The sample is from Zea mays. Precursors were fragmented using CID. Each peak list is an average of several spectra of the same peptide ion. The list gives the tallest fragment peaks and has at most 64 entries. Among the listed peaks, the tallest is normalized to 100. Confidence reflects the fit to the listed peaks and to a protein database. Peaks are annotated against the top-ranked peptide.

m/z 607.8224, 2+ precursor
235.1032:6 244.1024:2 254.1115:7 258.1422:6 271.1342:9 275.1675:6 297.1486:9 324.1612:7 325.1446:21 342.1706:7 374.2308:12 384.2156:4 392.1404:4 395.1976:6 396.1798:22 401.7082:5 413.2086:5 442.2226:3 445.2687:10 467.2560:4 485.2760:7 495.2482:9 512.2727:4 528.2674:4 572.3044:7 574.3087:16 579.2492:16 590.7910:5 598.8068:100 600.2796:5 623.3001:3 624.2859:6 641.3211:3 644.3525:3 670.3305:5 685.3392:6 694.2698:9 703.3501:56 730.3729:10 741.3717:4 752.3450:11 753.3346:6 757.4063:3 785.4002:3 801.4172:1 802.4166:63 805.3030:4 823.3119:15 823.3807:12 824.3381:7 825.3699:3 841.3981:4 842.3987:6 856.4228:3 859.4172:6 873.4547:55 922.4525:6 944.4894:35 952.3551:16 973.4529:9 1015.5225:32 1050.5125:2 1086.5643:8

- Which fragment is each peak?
  275.17 = y2 +QK, 374.23 = y3 +V, 445.27 = y4 +A, 574.31 = y5 +E, 703.35 = y6 +E, 802.42 = y7 +V, 401.71 = y7++, 873.45 = y8 +A, 944.49 = y9 +A, 1015.52 = y10 +A, 1086.56 = y11 +A, 271.13 = b3 +QAA, 342.17 = b4 +A, 413.21 = b5 +A, 512.27 = b6 +V, 641.32 = b7 +E, 841.40 = b9 +EA, 258.14 = y2-NH3, 685.34 = y6-H2O, 785.40 = y7-NH3, 856.42 = y8-NH3, 254.11 = b3-NH3, 324.16 = b4-H2O, 325.14 = b4-NH3, 395.20 = b5-H2O, 396.18 = b5-NH3, 495.25 = b6-NH3, 623.30 = b7-H2O, 624.29 = b7-NH3, 752.35 = b8-H2O, 753.33 = b8-NH3, 823.38 = b9-H2O, 922.45 = b10-H2O, 1050.51 = b11-H2O, 598.81 = prec-H2O++

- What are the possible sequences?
  QAAAAVEEAVQK (near certain)

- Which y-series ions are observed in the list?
  y2, y3, y4, y5, y6, y7, y8, y9, y10 and y11.

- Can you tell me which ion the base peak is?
  The ion prec-H2O++ accounts for m/z 598.8068: the whole peptide after loss of water.